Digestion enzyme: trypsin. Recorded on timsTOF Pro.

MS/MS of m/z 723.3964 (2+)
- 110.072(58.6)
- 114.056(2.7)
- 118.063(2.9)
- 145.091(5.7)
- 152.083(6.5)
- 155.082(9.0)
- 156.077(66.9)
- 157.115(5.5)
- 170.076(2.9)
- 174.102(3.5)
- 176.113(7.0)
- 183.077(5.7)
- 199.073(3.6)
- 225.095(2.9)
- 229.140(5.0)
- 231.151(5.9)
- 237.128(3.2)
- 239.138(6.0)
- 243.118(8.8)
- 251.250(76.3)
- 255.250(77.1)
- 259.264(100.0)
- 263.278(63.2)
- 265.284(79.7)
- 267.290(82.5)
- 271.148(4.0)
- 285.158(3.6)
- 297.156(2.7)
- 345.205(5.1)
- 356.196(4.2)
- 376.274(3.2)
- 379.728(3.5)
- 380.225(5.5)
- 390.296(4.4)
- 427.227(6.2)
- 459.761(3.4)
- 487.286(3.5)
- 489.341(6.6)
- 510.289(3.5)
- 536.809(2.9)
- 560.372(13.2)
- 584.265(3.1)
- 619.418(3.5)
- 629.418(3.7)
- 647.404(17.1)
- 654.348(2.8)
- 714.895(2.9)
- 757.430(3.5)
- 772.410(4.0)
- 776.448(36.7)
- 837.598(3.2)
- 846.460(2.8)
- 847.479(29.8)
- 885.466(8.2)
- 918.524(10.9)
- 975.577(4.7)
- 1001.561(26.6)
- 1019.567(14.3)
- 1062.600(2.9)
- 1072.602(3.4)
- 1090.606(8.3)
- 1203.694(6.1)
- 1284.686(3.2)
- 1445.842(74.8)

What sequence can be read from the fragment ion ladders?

A neutral mass of 1444.778 Da follows from the precursor at m/z 723.3964 with charge 2+.

y series | from C-terminus | start H2O + H+ (19.018):
y1 156.077: +137.059 = H
y3 356.196: +200.119 = possibly L/I + S, or T + V
y4 427.227: +71.031 = A
Gap from the last y ion to MH+: 1018.56 = a stretch of undetermined residues

In the b series, reading runs from the N-terminus and begins at a proton (1.007):
b2 489.341: +488.334 = possibly A + L/I, after taking off the terminal +304.21
b3 560.372: +71.031 = A
b4 647.404: +87.032 = S
b5 776.448: +129.044 = E
b6 847.479: +71.031 = A
b7 918.524: +71.045 = A
b8 1019.567: +101.043 = T
b9 1090.606: +71.039 = A
b10 1203.694: +113.088 = L/I
Mass difference, last b ion to MH+ minus H2O: 224.08 = possibly H + S

Given the precursor mass, the b ion at 1203.694 and the y ion at 156.077 break bonds that are 87.02 apart: S

The steps fix [488.334 Da]ASEAATALSH, where a mass stands for residues that they leave open. L stands for leucine or isoleucine, which have the same mass.

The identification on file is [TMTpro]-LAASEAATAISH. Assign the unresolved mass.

- [TMTpro]-LA: calculated 488.328, observed 488.334
The whole peptide comes to 1444.785 Da, against 1444.778 measured.

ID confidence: secure
Identified fragments:
y1 +H: 156.08
y3 +IS: 356.20
y4 +A: 427.23
b2 +[TMTpro]-LA: 489.34
b3 +A: 560.37
b4 +S: 647.40
b5 +E: 776.45
b6 +A: 847.48
b7 +A: 918.52
b8 +T: 1019.57
b9 +A: 1090.61
b10 +I: 1203.69
y2-H2O: 225.10
b8-H2O: 1001.56
b9-H2O: 1072.60
precursor-NH3^2: 714.90
immonium H: 110.07